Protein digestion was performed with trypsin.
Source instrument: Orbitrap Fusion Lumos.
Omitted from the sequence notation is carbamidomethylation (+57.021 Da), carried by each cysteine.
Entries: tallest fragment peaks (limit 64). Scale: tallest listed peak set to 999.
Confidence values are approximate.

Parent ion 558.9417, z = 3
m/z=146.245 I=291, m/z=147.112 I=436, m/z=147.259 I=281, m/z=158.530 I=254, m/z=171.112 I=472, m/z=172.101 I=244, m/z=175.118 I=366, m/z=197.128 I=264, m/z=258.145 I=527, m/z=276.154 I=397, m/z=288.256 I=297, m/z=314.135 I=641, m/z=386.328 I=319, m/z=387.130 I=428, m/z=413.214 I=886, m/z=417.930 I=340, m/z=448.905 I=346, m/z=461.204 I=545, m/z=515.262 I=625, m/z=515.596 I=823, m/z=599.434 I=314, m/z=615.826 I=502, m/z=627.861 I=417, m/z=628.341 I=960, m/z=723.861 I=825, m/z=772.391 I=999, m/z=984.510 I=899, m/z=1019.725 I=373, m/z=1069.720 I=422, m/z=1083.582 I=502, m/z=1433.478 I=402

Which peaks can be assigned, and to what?
y1 +K = 147.112; y2 +E = 276.154; y3 +H = 413.214; y5 +SK = 628.341; y8 +DQL = 984.510; y9 +V = 1083.582; y10²⁺ +F = 615.826; y12²⁺ +TD = 723.861; y13²⁺ +P = 772.391; y13³⁺ = 515.262; y2-H2O = 258.145; int. PTD = 314.135; int. PTDF = 461.204; y13³⁺ 13C = 515.596

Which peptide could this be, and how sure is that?
MPTDFVDQLSKHEK, probability 99%